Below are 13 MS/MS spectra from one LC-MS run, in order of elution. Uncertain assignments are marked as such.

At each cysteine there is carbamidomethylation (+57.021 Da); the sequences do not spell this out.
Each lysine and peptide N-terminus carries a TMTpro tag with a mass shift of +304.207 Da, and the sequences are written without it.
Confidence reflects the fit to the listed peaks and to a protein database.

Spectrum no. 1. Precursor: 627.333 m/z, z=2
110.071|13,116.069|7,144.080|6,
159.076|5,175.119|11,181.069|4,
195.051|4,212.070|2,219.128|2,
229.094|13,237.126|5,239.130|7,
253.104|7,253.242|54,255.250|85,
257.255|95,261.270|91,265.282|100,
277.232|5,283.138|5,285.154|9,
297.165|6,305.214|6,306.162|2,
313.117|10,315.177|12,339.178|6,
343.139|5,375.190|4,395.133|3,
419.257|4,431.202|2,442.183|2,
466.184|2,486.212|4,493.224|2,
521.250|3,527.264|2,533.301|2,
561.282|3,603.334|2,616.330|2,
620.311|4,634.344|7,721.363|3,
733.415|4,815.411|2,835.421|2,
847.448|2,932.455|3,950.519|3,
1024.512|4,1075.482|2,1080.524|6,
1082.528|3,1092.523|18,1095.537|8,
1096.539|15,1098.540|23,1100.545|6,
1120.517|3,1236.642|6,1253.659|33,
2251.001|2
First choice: NNTVNTMR
Assignment confidence: highly likely, 90%
Monoisotopic mass: 1252.6519 Da
Measured neutral mass: 1252.651 Da
Explained peaks: y1 175.12, cleaved tag 305.21, y2 306.16, b1 419.26, y4 521.25, b2 533.30, b3-H2O 616.33, y5 620.31, b3 634.34, y6 721.36, b4 733.42, y7 835.42, b5 847.45, prec 1253.66

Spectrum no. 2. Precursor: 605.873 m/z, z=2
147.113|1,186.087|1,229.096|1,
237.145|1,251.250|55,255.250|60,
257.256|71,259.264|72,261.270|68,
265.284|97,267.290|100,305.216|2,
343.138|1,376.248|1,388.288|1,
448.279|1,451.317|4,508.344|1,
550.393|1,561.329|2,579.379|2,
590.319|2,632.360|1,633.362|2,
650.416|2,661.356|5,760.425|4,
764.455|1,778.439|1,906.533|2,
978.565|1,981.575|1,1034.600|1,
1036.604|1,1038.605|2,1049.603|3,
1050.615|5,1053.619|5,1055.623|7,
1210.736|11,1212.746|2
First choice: AANAAGK
Assignment confidence: highly likely, 90%
Monoisotopic mass: 1209.7327 Da
Measured neutral mass: 1209.731 Da
Explained peaks: b1 376.25, y1 451.32, y2 508.34, b3 561.33, y3 579.38, b4 632.36, y4 650.42, b6 760.43, y5 764.46, prec 1210.74

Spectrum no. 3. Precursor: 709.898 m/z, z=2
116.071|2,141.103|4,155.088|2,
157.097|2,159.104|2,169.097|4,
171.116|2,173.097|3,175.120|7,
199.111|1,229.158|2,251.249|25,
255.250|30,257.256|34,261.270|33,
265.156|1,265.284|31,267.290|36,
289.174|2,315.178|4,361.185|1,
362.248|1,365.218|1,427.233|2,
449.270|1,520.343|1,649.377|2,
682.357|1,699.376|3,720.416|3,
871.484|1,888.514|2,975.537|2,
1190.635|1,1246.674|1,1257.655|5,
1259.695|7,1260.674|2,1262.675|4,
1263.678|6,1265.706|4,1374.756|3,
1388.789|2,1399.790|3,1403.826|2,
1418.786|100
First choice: GSVTAPASPTAR
Assignment confidence: highly likely, 90%
Monoisotopic mass: 1417.7850 Da
Measured neutral mass: 1417.781 Da
Explained peaks: y1 175.12, y4-NH3 427.23, b2 449.27, a3 520.34, b4 649.38, y7-NH3 682.36, y7 699.38, b5 720.42, b7 888.51, b8 975.54, prec 1418.79

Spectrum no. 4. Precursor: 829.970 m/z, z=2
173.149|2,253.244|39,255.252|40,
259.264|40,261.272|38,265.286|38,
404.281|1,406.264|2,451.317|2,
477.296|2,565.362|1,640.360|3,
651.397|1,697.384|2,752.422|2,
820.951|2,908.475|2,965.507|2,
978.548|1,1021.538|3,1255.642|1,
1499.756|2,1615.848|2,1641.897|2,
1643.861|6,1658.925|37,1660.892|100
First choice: VNYAAGQAEK
Assignment confidence: highly likely, 90%
Monoisotopic mass: 1657.9285 Da
Measured neutral mass: 1657.925 Da
Explained peaks: b1 404.28, y1 451.32, y3 651.40, b4 752.42, y7 978.55, y9 1255.64, prec 1658.93
Likely interfering peptide: TAYGPNGMNK (2+), giving b2 477.30, y2 565.36, b3 640.36, b4 697.38, b6 908.48, y7 1021.54

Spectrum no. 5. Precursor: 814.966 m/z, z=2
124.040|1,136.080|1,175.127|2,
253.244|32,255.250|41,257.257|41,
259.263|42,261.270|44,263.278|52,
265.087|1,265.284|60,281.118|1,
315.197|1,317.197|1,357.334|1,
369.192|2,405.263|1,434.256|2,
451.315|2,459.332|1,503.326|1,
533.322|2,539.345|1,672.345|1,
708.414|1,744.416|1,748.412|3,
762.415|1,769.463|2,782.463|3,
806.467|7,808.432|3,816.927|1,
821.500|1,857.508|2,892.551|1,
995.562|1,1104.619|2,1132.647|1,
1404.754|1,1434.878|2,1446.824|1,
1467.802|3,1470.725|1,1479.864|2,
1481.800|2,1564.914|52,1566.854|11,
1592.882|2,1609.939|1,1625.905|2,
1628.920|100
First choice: EVGM(+15.99)ALQEK
Assignment confidence: highly likely, 90%
Monoisotopic mass: 1627.9100 Da
Measured neutral mass: 1627.917 Da
Explained peaks: b1 434.26, y1 451.32, b2 533.32, y3 708.41, b5-CH4SO 744.42, b5 808.43, y4 821.50, y5 892.55

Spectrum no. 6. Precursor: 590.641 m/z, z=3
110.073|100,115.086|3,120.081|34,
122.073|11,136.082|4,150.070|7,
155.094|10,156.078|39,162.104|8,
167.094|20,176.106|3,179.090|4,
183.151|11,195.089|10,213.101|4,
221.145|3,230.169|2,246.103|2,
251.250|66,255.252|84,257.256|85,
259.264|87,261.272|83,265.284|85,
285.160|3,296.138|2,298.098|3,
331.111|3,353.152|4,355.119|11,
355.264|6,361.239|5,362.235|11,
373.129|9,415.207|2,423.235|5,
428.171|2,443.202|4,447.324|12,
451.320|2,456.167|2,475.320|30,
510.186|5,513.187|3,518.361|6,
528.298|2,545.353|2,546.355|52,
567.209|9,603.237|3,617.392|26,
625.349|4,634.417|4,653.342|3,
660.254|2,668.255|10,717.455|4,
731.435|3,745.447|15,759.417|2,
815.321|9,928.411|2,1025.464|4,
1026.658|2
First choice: GIAAQPLFTGHCGH
Assignment confidence: almost certain, 99%
Monoisotopic mass: 1768.9004 Da
Measured neutral mass: 1768.901 Da
Explained peaks: imm. H 110.07, imm. F 120.08, y1 156.08, y2-H2O 195.09, y2 213.10, y3-H2O 355.12, b1 362.24, y3 373.13, int. FTGH 443.20, a2 447.32, int. TGHC 456.17, b2 475.32, y4 510.19, a3 518.36, b3 546.36, y5 567.21, b4 617.39, int. PLFTGH 653.34, y6 668.26, a5 717.46, b5 745.45, y7 815.32, y8 928.41, y9 1025.46

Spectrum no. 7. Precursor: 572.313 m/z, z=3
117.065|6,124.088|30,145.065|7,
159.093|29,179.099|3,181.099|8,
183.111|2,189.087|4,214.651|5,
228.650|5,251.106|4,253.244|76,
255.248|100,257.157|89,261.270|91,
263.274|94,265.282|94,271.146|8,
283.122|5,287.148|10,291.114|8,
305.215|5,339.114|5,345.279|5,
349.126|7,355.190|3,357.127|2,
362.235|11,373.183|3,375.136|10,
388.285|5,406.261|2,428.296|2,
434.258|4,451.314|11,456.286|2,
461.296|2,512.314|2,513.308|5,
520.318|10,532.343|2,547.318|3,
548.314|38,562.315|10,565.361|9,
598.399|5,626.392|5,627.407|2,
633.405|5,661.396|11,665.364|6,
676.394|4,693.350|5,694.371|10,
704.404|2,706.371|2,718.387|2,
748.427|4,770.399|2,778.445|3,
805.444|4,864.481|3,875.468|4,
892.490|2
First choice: GWISGSEENK
Assignment confidence: highly likely, 90%
Monoisotopic mass: 1713.9183 Da
Measured neutral mass: 1713.917 Da
Explained peaks: imm. W 159.09, cleaved tag 305.22, b1 362.24, y1 451.31, a2 520.32, b2 548.31, y2 565.36, a3 633.41, b3 661.40, y3-H2O 676.39, b4 748.43, b5 805.44, a6 864.48, b6 892.49

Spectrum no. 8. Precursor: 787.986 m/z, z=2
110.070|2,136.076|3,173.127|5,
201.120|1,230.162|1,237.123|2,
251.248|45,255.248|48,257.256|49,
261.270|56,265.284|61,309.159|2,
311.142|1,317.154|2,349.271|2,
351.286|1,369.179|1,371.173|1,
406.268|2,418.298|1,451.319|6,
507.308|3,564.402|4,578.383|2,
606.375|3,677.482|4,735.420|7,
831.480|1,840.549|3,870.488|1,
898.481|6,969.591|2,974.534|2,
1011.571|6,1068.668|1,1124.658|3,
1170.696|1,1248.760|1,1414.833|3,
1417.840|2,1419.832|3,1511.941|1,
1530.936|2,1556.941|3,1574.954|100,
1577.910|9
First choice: TTVEYLIK
Assignment confidence: highly likely, 90%
Monoisotopic mass: 1573.9576 Da
Measured neutral mass: 1573.957 Da
Explained peaks: imm. Y 136.08, y1 451.32, b2 507.31, y2 564.40, a3 578.38, b3 606.38, y3 677.48, b4 735.42, y4 840.55, a5 870.49, b5 898.48, y5 969.59, b6 1011.57, y6 1068.67, b7 1124.66, prec 1574.95

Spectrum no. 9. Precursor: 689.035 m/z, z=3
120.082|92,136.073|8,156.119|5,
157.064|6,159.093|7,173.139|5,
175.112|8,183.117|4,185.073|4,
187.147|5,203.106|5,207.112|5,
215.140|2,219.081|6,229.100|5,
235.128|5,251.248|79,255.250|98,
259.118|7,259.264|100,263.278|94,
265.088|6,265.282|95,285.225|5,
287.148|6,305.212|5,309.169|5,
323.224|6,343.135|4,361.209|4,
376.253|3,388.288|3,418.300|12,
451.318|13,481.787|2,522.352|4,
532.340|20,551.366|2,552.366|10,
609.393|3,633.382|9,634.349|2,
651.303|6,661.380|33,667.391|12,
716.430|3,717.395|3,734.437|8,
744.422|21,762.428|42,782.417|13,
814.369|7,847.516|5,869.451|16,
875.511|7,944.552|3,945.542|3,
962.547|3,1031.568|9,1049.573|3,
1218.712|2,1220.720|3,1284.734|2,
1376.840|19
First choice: LNETLSSFSDDTK
Assignment confidence: almost certain, 99%
Monoisotopic mass: 2064.0872 Da
Measured neutral mass: 2064.083 Da
Explained peaks: imm. F 120.08, cleaved tag 305.21, b1 418.30, y1 451.32, b2 532.34, y2 552.37, a3 633.38, b3 661.38, y3 667.39, a4 734.44, b4-H2O 744.42, b4 762.43, y4 782.42, a5 847.52, y5 869.45, b5 875.51, b6 962.55, b7-H2O 1031.57, b7 1049.57

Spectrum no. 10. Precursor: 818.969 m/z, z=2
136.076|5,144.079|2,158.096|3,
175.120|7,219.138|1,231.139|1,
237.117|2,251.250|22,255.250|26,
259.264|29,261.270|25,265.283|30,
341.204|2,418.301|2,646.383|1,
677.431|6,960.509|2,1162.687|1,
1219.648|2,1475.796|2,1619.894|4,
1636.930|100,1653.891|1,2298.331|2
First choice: INNAQDLLLYR
Assignment confidence: highly likely, 90%
Monoisotopic mass: 1635.9269 Da
Measured neutral mass: 1635.923 Da
Explained peaks: imm. Y 136.08, y1 175.12, b1 418.30, b3 646.38, y5 677.43, b6 960.51, y10 1219.65, prec 1636.93

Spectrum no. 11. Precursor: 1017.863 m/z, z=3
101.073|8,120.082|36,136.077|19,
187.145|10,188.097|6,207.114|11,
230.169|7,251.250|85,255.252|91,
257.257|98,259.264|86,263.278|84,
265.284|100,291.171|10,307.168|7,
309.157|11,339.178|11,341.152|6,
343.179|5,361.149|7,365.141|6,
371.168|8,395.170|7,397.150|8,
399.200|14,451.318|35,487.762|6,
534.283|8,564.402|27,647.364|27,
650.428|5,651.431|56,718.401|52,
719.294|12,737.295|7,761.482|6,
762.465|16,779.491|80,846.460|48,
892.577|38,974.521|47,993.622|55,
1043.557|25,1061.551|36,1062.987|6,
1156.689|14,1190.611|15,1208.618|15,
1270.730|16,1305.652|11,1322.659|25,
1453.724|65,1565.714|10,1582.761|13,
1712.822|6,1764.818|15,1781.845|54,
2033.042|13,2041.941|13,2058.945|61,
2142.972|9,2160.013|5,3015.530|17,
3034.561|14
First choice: DNLAQQSFNMEQANYTIQSLK
Assignment confidence: almost certain, 99%
Monoisotopic mass: 3050.5628 Da
Measured neutral mass: 3050.567 Da
Explained peaks: imm. F 120.08, imm. Y 136.08, y1 451.32, b2 534.28, y2 564.40, b3 647.36, y3 651.43, b4 718.40, y4-H2O 761.48, y4-NH3 762.47, y4 779.49, b5 846.46, y5 892.58, b6 974.52, y6 993.62, b7 1061.55, y7 1156.69, b8-H2O 1190.61, b8 1208.62, y8 1270.73, b9 1322.66, b11-NH3 1565.71, b13-NH3 1764.82, b13 1781.85, b15 2058.95, b16-NH3 2142.97, b16 2160.01

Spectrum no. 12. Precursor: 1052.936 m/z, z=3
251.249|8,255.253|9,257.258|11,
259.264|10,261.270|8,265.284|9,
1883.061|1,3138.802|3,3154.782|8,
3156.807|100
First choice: TIGTGVVIDIPAMTEEDKNIK
Assignment confidence: about even, 60%
Measured neutral mass: 3155.786 Da
Explained peaks: prec 3156.81

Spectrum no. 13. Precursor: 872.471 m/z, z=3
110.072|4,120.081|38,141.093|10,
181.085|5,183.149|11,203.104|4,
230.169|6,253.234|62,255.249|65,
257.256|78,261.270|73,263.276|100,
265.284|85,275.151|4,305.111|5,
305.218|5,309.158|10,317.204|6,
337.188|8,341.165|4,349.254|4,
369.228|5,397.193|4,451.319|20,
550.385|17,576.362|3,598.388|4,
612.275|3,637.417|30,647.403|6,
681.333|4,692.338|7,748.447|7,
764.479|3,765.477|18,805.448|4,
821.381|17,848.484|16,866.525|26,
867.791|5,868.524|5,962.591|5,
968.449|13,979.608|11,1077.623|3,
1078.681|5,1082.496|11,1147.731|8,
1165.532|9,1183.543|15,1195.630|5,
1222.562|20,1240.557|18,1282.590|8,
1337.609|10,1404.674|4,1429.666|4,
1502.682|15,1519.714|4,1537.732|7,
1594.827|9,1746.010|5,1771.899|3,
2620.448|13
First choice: EEEEFNTGPLSVLTQSVK
Assignment confidence: almost certain, 99%
Monoisotopic mass: 2614.3987 Da
Measured neutral mass: 2614.391 Da
Explained peaks: imm. F 120.08, y1 451.32, y2 550.39, y3 637.42, b3 692.34, y4-NH3 748.45, y4 765.48, b4 821.38, y5 866.53, y6-NH3 962.59, b5 968.45, y6 979.61, y7 1078.68, b6 1082.50, b7-H2O 1165.53, b7 1183.54, b8-H2O 1222.56, b8 1240.56, b9 1337.61, b11-H2O 1519.71, b11 1537.73

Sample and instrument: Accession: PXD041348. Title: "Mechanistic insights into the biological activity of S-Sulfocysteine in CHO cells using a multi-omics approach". The sample material stems from Cricetulus griseus. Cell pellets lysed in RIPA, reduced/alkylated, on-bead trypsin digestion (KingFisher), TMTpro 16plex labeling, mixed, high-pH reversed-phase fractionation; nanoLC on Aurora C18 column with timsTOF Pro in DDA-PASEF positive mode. The sample: run type: fraction series; strain: CHO-K1 GS; material: cells; extract: tryptic peptides, high pH reversed-phase fraction; fraction: fraction 3. The peptides result from digestion with trypsin. Spectrometer: timsTOF Pro.